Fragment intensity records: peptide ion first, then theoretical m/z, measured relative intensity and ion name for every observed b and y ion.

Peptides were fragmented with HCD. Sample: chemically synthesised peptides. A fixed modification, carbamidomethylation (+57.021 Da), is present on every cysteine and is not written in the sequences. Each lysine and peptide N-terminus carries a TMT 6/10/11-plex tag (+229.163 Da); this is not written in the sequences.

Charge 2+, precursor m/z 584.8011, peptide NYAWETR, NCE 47
175.119, 81 "y1" | 276.167, 100 "y2" | 344.213, 75 "b1"
405.209, 4 "y3" | 507.276, 62 "b2" | 578.314, 56 "b3"
591.289, 4 "y4" | 662.326, 4 "y5" | 764.393, 8 "b4"
825.389, 3 "y6" | 893.435, 2 "b5"

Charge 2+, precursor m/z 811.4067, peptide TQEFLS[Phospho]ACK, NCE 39
331.218, 55 "b1" | 376.276, 71 "y1" | 459.276, 49 "b2"
536.306, 38 "y2" | 588.319, 100 "b3" | 607.344, 32 "y3"
735.387, 56 "b4" | 848.472, 17 "b5"

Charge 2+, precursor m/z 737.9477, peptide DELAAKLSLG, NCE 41
345.197, 56 "b1" | 474.240, 95 "b2" | 543.832, 64 "b6++"
587.324, 79 "b3" | 600.374, 26 "b7++" | 643.890, 35 "b8++"
658.361, 100 "b4" | 700.432, 12 "b9++" | 729.398, 72 "b5"
817.534, 20 "y6" | 888.572, 22 "y7" | 1001.656, 12 "y8"
1086.656, 2 "b6" | 1130.698, 15 "y9"

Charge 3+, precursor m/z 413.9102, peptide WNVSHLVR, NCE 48
175.119, 100 "y1" | 262.669, 8 "y4++" | 274.187, 31 "y2"
387.271, 49 "y3" | 416.250, 82 "b1" | 524.330, 14 "y4"
530.292, 92 "b2" | 611.362, 8 "y5" | 629.361, 6 "b3"
716.393, 2 "b4"

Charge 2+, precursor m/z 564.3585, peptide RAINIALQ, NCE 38
147.076, 48 "y1" | 260.160, 19 "y2" | 342.721, 23 "b4++"
386.271, 3 "b1" | 399.263, 41 "b5++" | 434.782, 100 "b6++"
491.324, 24 "b7++" | 570.393, 2 "b3" | 684.435, 13 "b4"
797.519, 12 "b5" | 868.557, 36 "b6" | 981.641, 8 "b7"